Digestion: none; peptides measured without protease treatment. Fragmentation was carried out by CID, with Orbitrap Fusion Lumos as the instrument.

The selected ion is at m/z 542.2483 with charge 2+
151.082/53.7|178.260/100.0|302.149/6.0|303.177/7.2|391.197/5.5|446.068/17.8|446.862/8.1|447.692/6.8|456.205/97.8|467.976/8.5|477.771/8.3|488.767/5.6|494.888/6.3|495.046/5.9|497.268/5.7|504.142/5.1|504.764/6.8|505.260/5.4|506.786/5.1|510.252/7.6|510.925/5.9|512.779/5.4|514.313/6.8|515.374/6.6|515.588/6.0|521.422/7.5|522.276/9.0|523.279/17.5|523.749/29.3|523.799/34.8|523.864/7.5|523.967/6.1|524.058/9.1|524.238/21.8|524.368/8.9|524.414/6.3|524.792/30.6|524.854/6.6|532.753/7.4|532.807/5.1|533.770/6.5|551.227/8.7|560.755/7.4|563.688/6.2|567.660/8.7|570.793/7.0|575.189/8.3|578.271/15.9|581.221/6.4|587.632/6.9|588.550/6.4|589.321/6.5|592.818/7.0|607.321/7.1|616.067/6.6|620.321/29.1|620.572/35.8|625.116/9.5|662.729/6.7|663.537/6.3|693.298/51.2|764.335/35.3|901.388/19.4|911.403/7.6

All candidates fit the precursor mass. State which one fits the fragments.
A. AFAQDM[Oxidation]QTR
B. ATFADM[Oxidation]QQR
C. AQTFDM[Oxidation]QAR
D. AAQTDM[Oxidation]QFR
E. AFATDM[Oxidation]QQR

B. The b and y ion matches total 0 for A, 7 for B, 0 for C, 0 for D and 4 for E.

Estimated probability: 0.99
Annotated peaks:
303.177 → y_2
578.271 → y_4
693.298 → y_5
764.335 → y_6
911.403 → y_7
456.205 → y_7++
391.197 → b_4
447.692 → y_7-NH3++
302.149 → b_3-H2O
510.252 → parent-CH4SO++